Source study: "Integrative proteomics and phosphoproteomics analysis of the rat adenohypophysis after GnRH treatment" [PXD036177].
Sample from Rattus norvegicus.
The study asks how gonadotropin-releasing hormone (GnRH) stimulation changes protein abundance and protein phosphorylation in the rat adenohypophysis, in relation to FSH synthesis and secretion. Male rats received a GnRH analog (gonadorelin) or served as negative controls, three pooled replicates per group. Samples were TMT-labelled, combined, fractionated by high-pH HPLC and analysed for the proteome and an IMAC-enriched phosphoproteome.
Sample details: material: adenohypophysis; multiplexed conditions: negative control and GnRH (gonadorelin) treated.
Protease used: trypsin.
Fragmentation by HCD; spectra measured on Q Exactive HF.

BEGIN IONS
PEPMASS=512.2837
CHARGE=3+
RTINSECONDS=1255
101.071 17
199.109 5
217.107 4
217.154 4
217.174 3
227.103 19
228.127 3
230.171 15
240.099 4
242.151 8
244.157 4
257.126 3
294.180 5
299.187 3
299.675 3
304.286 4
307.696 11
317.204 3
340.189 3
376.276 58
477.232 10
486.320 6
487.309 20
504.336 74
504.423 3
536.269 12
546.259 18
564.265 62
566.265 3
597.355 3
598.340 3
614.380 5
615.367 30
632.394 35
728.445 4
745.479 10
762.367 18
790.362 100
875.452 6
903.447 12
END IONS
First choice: (tmt)-SC(cam)SPELQQK(tmt), probability 0.99
Mods: a TMT 6/10/11-plex tag on the N-terminus, carbamidomethylation on C2 and a TMT 6/10/11-plex tag on K9; Formula: C59[13C]8H113N15[15N]2O21S; Theoretical neutral mass: 1533.8227 Da; Mass error: +4.3 ppm; Matched intensity: 89%; Neutral mass: 1533.829 Da; Order not shown by the fragments: P4-E5
Matched peaks: {"101.071": "imm(Q)", "199.109": "internal-PE-CO", "227.103": "internal-PE", "230.171": "whole tag", "242.151": "internal-LQ", "244.157": "y2-NH3++", "257.126": "internal-QQ", "317.204": "b1", "340.189": "internal-PEL", "376.276": "y1", "477.232": "b2", "487.309": "y2-NH3", "504.336": "y2", "536.269": "a3", "546.259": "b3-H2O", "564.265": "b3", "614.380": "y3-H2O", "615.367": "y3-NH3", "632.394": "y3", "745.479": "y4", "762.367": "a5", "790.362": "b5", "875.452": "a6", "903.447": "b6"}